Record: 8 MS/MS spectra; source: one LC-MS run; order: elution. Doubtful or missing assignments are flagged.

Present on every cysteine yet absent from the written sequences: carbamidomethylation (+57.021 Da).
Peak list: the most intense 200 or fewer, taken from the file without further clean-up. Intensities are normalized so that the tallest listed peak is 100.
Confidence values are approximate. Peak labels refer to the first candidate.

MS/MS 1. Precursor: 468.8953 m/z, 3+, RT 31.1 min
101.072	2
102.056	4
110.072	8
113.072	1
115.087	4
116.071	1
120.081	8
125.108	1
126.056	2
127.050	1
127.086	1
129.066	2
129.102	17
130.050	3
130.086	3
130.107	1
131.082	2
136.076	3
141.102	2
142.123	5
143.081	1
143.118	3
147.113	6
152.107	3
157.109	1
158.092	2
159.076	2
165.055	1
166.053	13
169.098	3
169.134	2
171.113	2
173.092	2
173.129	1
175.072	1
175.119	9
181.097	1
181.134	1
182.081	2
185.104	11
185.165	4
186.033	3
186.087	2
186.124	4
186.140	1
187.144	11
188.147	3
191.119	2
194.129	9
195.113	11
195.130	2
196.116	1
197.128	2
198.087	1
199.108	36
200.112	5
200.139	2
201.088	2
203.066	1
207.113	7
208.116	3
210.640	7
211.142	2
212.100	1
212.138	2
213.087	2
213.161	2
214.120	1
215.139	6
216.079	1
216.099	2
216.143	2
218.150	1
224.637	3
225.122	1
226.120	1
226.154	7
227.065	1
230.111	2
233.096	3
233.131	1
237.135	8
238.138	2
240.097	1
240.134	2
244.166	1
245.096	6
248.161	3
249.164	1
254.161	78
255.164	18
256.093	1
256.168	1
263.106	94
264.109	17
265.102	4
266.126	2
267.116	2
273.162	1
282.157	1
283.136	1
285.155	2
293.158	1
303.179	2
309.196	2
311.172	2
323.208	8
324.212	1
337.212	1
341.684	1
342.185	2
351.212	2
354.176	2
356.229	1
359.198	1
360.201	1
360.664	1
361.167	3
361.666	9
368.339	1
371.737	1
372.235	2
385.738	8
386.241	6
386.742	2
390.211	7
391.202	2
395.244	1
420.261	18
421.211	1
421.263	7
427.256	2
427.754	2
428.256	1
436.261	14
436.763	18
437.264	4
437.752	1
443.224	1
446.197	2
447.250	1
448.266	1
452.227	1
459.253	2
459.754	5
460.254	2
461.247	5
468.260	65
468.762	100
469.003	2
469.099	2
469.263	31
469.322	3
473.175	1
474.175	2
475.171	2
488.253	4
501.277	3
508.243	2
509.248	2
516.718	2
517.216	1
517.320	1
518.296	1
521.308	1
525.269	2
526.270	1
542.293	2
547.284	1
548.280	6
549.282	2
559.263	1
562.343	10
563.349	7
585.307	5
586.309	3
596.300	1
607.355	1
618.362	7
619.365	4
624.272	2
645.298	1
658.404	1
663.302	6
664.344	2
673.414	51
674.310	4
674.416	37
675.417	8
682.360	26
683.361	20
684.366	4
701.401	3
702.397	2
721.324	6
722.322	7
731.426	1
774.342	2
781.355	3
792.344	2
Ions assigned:
y1 +R 175.119
y2 +Q 303.179
y3 +S 390.211
y4 +A 461.247
y5 +S 548.280
y6 +D 663.302
y7 +E 792.344
b2 +VA 171.113
b3 +N 285.155
b6 +VSA 542.293
y1-H2O 157.109
y1-NH3 158.092
y5-NH3++ 266.126
y6-H2O 645.298
y7-H2O 774.342
b6-NH3 525.269
b7-NH3 596.300
a2 143.118
imm Q 101.072
imm E 102.056
y5 M+1 549.282
Peptide candidates:
1. VANVSAAEDSASQR (0.90)
Backbone bonds with an ion: 10 of 13 | Order not shown by the fragments: V1-A2, V4-A6

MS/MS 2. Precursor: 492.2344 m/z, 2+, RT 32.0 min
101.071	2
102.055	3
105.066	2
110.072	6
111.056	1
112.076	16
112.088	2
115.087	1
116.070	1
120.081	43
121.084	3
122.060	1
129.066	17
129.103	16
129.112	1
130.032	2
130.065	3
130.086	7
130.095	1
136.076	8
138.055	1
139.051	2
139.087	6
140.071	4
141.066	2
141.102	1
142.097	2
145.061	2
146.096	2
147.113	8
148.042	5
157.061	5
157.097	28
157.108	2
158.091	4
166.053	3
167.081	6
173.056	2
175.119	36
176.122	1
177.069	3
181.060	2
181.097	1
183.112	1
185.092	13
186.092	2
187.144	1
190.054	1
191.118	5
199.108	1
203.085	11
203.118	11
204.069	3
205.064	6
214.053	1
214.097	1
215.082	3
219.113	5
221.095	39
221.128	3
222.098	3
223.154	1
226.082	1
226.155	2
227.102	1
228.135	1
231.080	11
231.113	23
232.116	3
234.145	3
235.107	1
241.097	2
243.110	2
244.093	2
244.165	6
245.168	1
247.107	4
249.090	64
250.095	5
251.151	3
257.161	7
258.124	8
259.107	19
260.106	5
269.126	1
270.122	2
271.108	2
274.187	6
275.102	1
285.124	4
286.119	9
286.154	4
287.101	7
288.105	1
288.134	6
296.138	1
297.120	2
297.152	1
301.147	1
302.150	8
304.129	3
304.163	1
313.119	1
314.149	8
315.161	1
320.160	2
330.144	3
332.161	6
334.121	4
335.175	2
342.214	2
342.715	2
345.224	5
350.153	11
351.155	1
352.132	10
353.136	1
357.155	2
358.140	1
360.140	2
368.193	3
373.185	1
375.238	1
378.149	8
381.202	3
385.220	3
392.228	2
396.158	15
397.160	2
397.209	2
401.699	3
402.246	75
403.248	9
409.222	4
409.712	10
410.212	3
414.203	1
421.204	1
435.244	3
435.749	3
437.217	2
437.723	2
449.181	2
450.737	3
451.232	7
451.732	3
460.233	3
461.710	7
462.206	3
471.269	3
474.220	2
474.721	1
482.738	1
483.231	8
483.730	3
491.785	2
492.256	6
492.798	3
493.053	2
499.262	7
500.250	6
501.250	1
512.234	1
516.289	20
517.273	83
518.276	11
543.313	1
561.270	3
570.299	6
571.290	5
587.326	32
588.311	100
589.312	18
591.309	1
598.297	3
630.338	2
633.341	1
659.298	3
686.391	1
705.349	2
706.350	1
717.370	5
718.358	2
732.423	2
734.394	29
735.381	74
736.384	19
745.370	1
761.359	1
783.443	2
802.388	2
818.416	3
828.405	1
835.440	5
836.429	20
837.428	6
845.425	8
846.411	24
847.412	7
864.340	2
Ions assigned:
y1 +R 175.119
y5 735.381
y5++ 368.193
y6 +T 836.429
b2 +M(ox)T 249.090
y1-H2O 157.108
y1-NH3 158.091
y5-NH3 718.358
y6-H2O 818.416
y6-H2O++ 409.712
b2-CH4SO 185.092
b2-H2O 231.080
a2 221.095
precursor-CH4SO++ 460.233
precursor-H2O++ 483.231
internal CRLM 561.270
imm R-NH3 112.088
y1 M+1 176.122
a2 M+1 222.098
b2 M+1 250.095
y6-H2O++ M+1 410.212
precursor-H2O++ M+1 483.730
y5 M+1 736.384
y6 M+1 837.428
Peptide candidates:
1. M(ox)TCRLMR (0.60)
2. other (0.40)

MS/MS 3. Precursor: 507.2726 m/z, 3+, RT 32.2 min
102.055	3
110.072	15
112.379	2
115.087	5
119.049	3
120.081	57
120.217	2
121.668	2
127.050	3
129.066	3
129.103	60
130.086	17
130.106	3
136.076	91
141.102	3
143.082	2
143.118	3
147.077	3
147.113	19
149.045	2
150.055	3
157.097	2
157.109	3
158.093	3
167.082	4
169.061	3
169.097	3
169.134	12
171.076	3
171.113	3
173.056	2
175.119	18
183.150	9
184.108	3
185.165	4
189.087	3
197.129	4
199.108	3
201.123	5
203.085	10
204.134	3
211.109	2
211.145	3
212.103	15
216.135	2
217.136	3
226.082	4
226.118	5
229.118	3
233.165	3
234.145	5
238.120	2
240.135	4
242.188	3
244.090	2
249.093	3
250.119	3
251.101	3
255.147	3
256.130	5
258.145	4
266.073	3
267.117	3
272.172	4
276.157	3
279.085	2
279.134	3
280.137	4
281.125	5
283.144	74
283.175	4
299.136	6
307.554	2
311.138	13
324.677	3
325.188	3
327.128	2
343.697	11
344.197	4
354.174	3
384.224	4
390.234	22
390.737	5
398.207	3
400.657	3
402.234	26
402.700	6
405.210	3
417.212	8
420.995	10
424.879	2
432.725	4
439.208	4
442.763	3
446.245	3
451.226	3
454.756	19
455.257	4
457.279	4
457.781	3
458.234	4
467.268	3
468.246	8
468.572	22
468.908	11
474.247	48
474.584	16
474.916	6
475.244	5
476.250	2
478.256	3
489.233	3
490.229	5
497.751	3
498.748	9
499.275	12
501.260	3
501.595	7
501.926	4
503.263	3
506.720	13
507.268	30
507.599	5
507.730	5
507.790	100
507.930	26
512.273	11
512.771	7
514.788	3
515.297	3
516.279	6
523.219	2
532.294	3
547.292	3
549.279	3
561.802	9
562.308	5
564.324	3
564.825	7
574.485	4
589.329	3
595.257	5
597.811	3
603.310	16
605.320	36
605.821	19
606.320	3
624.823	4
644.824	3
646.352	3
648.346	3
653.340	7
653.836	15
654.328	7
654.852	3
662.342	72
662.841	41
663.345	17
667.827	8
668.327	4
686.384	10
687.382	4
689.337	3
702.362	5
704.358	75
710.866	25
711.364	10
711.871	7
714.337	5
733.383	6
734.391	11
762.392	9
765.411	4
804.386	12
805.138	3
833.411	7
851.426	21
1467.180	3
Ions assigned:
y1 +R 175.119
y2 +P 272.172
y6++ 390.234
y7++ +E 454.756
y8++ +D 512.273
y9++ +V 561.802
y10++ +S 605.320
y11++ +N 662.342
y12++ +P 710.866
y12+++ 474.247
b2 +VP 197.129
b4 +NS 398.207
b11++ 624.823
y1-H2O 157.109
y1-NH3 158.093
y2-NH3 255.147
y7-NH3++ 446.245
y8-H2O++ 503.263
y11-H2O++ 653.340
y11-NH3++ 653.836
y12-NH3++ 702.362
a2 169.134
a3 283.175
precursor-H2O+++ 501.260
precursor-NH3+++ 501.595
precursor+++ 507.268
internal PNS-H2O 281.125
internal PNS 299.136
imm E 102.055
imm H 110.072
y6++ M+1 390.737
y7++ M+1 455.257
y12+++ M+1 474.584
y12+++ M+2 474.916
precursor-NH3+++ M+1 501.926
precursor+++ M+1 507.599
y8++ M+1 512.771
y9++ M+1 562.308
y10++ M+1 605.821
y10++ M+2 606.320
y11++ M+1 662.841
y11++ M+2 663.345
y12++ M+1 711.364
y12++ M+2 711.871
Peptide candidates:
1. VPNSVDEHRLTPR (0.99)
Backbone bonds with an ion: 9 of 12 | Order not shown by the fragments: H8-T11

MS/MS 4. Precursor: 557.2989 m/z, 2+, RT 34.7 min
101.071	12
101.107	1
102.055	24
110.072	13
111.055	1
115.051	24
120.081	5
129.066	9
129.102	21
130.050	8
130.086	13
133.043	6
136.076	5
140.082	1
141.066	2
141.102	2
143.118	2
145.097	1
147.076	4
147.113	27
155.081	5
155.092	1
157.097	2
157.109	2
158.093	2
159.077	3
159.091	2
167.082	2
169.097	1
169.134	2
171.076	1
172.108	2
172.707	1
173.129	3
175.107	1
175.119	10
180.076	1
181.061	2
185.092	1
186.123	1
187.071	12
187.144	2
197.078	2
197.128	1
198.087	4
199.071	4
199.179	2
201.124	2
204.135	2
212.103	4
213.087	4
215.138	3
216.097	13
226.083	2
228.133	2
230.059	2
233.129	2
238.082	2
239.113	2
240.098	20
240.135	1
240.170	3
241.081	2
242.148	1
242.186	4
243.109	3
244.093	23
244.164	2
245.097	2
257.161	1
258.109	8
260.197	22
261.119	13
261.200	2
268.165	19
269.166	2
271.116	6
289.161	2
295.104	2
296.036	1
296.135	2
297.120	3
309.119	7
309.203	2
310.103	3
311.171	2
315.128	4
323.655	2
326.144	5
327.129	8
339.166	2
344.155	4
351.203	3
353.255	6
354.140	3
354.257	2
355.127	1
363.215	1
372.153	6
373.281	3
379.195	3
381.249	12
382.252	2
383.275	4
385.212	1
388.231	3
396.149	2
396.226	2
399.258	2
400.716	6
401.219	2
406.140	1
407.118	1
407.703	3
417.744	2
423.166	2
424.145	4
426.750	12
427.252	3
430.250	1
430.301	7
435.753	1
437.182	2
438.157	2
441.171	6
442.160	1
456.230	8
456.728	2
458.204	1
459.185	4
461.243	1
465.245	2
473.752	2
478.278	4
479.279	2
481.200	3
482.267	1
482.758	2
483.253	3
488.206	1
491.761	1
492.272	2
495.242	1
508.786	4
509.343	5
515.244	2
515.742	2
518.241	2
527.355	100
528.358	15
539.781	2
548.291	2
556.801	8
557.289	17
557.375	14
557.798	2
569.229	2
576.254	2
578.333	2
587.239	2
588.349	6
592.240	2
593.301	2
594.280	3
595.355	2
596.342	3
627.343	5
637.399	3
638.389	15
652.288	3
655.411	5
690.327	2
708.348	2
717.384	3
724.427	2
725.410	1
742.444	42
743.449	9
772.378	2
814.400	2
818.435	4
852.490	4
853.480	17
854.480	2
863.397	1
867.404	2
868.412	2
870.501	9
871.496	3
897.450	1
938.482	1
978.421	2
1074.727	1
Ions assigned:
y1 +K 147.113
y2 +L 260.197
y3 +L 373.281
y4 +G 430.301
y5 +P 527.355
y6 +Q 655.411
y7 +S 742.444
y8 +Q 870.501
y8++ 435.753
b2 +GG 115.051
b3 +E 244.093
b4 +Q 372.153
b5 +S 459.185
b6 +Q 587.239
y1-H2O 129.102
y1-NH3 130.086
y2-H2O 242.186
y6-NH3 638.389
y7-H2O 724.427
y7-NH3 725.410
y7-NH3++ 363.215
y8-H2O 852.490
y8-NH3 853.480
y8-H2O++ 426.750
y9-NH3++ 491.761
b3-H2O 226.083
b4-H2O 354.140
b4-NH3 355.127
b5-H2O 441.171
b5-NH3 442.160
b6-H2O 569.229
a3 216.097
a4 344.155
precursor-H2O++ 548.291
internal PG 155.081
internal GE-CO 159.077
internal GE 187.071
internal EQ-H2O 240.098
internal EQ 258.109
internal PGL 268.165
internal GEQ-H2O 297.120
internal GEQ 315.128
internal PGLL 381.249
internal QPGL 396.226
imm Q 101.071
imm K 101.107
imm E 102.055
b3 M+1 245.097
y2 M+1 261.200
internal PGL M+1 269.166
internal PGLL M+1 382.252
y8-H2O++ M+1 427.252
y5 M+1 528.358
y7 M+1 743.449
y8-NH3 M+1 854.480
Peptide candidates:
1. GGEQSQPGLLK (0.99)
Backbone bonds with an ion: 9 of 10 | Order not shown by the fragments: none

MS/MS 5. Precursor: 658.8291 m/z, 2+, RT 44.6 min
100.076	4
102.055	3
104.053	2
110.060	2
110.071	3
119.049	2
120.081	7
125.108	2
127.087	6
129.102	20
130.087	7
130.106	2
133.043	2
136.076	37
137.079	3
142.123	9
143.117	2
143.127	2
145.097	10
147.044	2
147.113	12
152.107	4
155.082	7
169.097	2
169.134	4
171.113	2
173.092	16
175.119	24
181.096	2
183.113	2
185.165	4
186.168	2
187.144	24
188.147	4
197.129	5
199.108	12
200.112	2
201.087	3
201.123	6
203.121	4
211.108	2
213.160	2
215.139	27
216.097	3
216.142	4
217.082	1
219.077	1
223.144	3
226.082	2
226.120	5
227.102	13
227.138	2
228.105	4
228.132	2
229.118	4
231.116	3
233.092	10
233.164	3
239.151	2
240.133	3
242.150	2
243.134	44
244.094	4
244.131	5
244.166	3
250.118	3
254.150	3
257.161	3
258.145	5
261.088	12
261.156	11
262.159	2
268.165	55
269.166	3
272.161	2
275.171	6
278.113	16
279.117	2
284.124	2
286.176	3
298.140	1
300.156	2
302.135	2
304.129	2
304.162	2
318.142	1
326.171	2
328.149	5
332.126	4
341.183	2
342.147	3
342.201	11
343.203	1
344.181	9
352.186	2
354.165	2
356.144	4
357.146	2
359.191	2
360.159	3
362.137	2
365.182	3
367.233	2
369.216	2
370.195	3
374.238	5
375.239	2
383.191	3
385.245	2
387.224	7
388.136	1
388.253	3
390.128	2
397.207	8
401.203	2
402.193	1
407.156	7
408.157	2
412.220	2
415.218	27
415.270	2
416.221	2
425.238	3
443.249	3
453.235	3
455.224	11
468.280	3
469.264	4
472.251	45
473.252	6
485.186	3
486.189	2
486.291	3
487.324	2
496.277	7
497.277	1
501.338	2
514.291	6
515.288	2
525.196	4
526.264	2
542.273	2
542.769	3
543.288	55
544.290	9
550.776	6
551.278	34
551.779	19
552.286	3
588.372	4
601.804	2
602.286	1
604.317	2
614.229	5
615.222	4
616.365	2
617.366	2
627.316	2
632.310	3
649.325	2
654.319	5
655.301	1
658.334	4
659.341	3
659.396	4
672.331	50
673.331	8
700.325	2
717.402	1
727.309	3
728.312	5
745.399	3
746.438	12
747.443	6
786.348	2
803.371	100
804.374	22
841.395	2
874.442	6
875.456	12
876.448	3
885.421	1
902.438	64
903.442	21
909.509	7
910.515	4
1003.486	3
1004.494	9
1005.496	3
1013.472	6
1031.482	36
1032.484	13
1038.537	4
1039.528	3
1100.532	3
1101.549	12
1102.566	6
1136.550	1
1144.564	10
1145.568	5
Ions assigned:
y1 +R 175.119
y2 +E 304.162
y4 +PA 472.251
y5 +A 543.288
y6 +E 672.331
y7 +M 803.371
y7++ 402.193
y8 +V 902.438
y9 +E 1031.482
y10 +L 1144.564
b2 +AT 173.092
b3 +L 286.176
b4 +E 415.218
b5 +V 514.291
y4-NH3 455.224
y5-NH3 526.264
y6-H2O 654.319
y6-NH3 655.301
y7-NH3 786.348
y9-H2O 1013.472
b2-H2O 155.082
b3-H2O 268.165
b4-H2O 397.207
b5-H2O 496.277
b6-H2O 627.316
a2 145.097
a4 387.224
a5 486.291
internal AP 169.097
internal TL-CO 187.144
internal TL-H2O 197.129
internal EA 201.087
internal EV-CO 201.123
internal VM-CO 203.121
internal EV-H2O 211.108
internal TL 215.139
internal EV 229.118
internal VM 231.116
internal APA 240.133
internal LE 243.134
internal ME 261.088
internal EAP 298.140
internal TLE-H2O 326.171
internal MEA 332.126
internal EVM-H2O 342.147
internal LEV 342.201
internal TLE 344.181
internal EVM 360.159
internal TLEV 443.249
imm E 102.055
imm M 104.053
internal TL-CO M+1 188.147
internal TL M+1 216.142
b3-H2O M+1 269.166
internal LEV M+1 343.203
b4 M+1 416.221
y4 M+1 473.252
b5-H2O M+1 497.277
y5 M+1 544.290
y6 M+1 673.331
y7 M+1 804.374
y8 M+1 903.442
y9 M+1 1032.484
y10 M+1 1145.568
Peptide candidates:
1. ATLEVMEAPAER (0.99)
Backbone bonds with an ion: 9 of 11 | Order not shown by the fragments: A1-T2, P9-A10

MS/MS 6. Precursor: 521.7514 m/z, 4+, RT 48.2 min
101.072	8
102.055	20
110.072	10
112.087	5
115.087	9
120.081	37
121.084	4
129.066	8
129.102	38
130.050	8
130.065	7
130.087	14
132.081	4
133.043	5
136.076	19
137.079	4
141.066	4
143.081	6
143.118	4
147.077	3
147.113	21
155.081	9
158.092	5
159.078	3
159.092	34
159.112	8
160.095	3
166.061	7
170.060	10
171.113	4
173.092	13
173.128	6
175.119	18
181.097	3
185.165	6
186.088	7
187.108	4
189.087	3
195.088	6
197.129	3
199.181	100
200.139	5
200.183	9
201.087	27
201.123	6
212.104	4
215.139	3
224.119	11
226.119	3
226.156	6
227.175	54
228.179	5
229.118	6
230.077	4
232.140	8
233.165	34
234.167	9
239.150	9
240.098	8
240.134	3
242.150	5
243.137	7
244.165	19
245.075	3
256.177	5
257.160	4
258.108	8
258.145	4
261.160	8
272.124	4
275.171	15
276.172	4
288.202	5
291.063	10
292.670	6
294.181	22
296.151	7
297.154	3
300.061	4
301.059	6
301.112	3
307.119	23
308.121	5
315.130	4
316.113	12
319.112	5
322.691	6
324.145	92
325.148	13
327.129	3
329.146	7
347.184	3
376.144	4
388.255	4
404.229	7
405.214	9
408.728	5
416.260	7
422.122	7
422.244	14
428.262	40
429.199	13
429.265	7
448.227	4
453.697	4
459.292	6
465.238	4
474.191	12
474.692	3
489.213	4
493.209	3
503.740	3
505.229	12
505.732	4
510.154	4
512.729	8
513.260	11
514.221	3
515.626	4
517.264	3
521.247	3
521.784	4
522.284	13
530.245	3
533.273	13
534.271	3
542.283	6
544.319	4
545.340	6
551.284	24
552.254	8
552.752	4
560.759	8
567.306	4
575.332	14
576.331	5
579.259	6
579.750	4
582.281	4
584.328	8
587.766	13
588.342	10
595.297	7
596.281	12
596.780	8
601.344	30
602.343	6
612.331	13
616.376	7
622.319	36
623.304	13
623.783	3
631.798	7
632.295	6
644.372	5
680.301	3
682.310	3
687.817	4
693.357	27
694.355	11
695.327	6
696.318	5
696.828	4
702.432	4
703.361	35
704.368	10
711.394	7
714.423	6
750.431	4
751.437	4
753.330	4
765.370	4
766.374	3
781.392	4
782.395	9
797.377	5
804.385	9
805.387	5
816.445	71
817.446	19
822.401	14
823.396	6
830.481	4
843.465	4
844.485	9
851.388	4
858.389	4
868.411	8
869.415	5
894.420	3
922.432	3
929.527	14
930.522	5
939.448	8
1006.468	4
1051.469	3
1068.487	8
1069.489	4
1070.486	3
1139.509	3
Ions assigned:
y1 +K 147.113
y2 +F 294.181
y3 +Q 422.244
y4 +E 551.284
y5 +A 622.319
y6 +A 693.357
y6++ 347.184
y7 +E 822.401
b2 +WH 324.145
b8 1006.468
b8++ 503.740
b9++ +N 560.759
b10++ +A 596.281
b11++ +A 631.798
b12++ +E 696.318
y1-H2O 129.102
y1-NH3 130.087
y2-H2O 276.172
y3-H2O 404.229
y3-NH3 405.214
y4-H2O 533.273
y7-H2O 804.385
b9-NH3++ 552.254
b10-NH3++ 587.766
a2 296.151
internal AAE 272.124
internal DNA 301.112
internal AEQ 329.146
imm Q 101.072
imm E 102.055
imm H 110.072
imm F 120.081
imm W 159.092
imm F M+1 121.084
imm W M+1 160.095
a2 M+1 297.154
b2 M+1 325.148
y4-H2O M+1 534.271
b9-NH3++ M+1 552.752
b10++ M+1 596.780
b11++ M+1 632.295
y6 M+1 694.355
y7-H2O M+1 805.387
Peptide candidates:
1. WHPDKNLDNAAEAAEQFK (0.99)
Backbone bonds with an ion: 11 of 17 | Order not shown by the fragments: W1-H2, P3-D8

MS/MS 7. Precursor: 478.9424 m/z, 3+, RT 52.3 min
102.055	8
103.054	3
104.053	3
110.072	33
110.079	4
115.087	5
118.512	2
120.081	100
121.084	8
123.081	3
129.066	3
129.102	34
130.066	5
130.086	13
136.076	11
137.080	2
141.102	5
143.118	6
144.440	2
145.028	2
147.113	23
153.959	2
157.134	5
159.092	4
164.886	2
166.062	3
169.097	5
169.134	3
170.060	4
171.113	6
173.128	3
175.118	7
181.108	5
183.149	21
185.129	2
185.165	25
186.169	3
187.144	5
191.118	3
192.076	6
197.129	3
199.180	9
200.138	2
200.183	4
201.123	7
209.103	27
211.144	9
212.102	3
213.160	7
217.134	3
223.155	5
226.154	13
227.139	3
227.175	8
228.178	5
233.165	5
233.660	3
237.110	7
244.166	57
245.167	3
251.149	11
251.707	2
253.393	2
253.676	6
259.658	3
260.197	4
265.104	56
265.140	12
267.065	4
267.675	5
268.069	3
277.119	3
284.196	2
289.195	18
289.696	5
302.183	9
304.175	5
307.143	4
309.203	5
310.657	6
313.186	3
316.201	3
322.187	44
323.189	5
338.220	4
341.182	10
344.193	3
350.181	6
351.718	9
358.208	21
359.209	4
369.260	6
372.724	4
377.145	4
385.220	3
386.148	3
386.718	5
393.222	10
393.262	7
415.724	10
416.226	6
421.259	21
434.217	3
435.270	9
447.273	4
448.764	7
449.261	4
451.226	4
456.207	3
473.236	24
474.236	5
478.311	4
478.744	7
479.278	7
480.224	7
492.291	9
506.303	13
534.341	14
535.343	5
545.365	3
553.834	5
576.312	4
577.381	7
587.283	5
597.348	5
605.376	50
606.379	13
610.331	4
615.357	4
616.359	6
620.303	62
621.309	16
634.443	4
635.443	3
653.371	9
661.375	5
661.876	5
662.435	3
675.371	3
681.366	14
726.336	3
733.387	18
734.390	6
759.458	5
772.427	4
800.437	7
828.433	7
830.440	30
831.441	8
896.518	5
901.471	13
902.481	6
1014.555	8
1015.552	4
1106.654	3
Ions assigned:
y1 +K 147.113
y2 +P 244.166
y3 +N 358.208
y4 +D 473.236
y5 +F 620.303
y5++ 310.657
y6 +L 733.387
y7 +P 830.440
y7++ 415.724
y8 +A 901.471
y9 +L 1014.555
y10++ +H 576.312
b2 +VL 213.160
b3 +A 284.196
b4 +H 421.259
b5 +L 534.341
b5++ 267.675
b6 +A 605.376
b7++ +P 351.718
y1-H2O 129.102
y1-NH3 130.086
y2-H2O 226.154
y2-NH3 227.139
y3-NH3 341.182
y4-NH3 456.207
a2 185.165
a4 393.262
a6 577.381
internal AP-CO 141.102
internal LA-CO 157.134
internal AP 169.097
internal AH-CO 181.108
internal PL-CO 183.149
internal LA 185.129
internal AH 209.103
internal PL 211.144
internal NP 212.102
internal HL-CO 223.155
internal HL 251.149
internal LAH 322.187
internal FDN 377.145
internal AHLA 393.222
internal LAHL 435.270
internal PLFDN 587.283
imm H 110.072
imm F 120.081
imm F M+1 121.084
a2 M+1 186.169
y2 M+1 245.167
internal LAH M+1 323.189
y3 M+1 359.209
y7++ M+1 416.226
y4 M+1 474.236
b5 M+1 535.343
b6 M+1 606.379
y5 M+1 621.309
y6 M+1 734.390
y7 M+1 831.441
y8 M+1 902.481
y9 M+1 1015.552
Peptide candidates:
1. VLAHLAPLFDNPK (0.99)
Backbone bonds with an ion: 11 of 12 | Order not shown by the fragments: V1-L2

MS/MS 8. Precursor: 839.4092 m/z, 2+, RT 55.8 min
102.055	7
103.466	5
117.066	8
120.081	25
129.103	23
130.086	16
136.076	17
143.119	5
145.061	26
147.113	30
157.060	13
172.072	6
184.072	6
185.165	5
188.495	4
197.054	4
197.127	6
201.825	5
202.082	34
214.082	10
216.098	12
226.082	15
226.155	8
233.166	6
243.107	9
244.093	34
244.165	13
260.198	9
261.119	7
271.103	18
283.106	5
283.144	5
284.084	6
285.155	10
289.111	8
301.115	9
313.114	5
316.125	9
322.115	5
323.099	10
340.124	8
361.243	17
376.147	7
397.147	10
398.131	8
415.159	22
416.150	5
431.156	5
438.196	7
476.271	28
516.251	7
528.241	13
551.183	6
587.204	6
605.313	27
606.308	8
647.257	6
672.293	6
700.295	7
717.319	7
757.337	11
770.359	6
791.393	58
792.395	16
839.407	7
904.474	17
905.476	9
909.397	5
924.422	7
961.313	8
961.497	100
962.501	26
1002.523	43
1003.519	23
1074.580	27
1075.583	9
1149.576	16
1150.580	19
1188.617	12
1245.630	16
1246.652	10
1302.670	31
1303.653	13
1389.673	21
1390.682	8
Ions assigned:
y1 +K 147.113
y2 +L 260.198
y3 +T 361.243
y4 +D 476.271
y5 +E 605.313
y6 +W 791.393
y7 +L 904.474
y8 +G 961.497
y9 +L 1074.580
y10 +N 1188.617
y11 +G 1245.630
y12 +G 1302.670
b2 +SG 145.061
b3 +G 202.082
b4 +S 289.111
b5 +S 376.147
b9 717.319
y1-H2O 129.103
y1-NH3 130.086
b3-H2O 184.072
b4-H2O 271.103
b6-H2O 415.159
b8-NH3 587.204
b9-NH3 700.295
a2 117.066
a4 261.119
precursor++ 839.407
internal GN 172.072
internal GNL 285.155
internal SGGN 316.125
internal WED 431.156
imm E 102.055
y6 M+1 792.395
y8 M+1 962.501
y9 M+1 1075.583
Peptide candidates:
1. SGGSSGGNLGLWEDTLK (0.99)
Backbone bonds with an ion: 15 of 16 | Order not shown by the fragments: S1-G2
Likely also present: NEGNIFPNPEATFVK, charge 2, m/z 838.92; its peaks: b2 244.093, b3 301.115, b5 528.241, y8 905.476, y9 1002.523

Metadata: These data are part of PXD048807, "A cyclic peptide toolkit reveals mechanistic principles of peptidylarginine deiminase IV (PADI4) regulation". Species sampled: Mus musculus. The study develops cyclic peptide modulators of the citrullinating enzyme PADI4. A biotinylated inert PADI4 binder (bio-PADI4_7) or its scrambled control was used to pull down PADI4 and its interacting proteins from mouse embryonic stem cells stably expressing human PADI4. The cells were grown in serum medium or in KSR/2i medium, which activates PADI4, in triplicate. Sample conditions: strain: E14 mouse embryonic stem cells; material: cell lysate; genotype: stable expression of human PADI4; extract: cyclic peptide pull-down. Protease: trypsin. Instrument used: Q Exactive. Fragmentation used: HCD.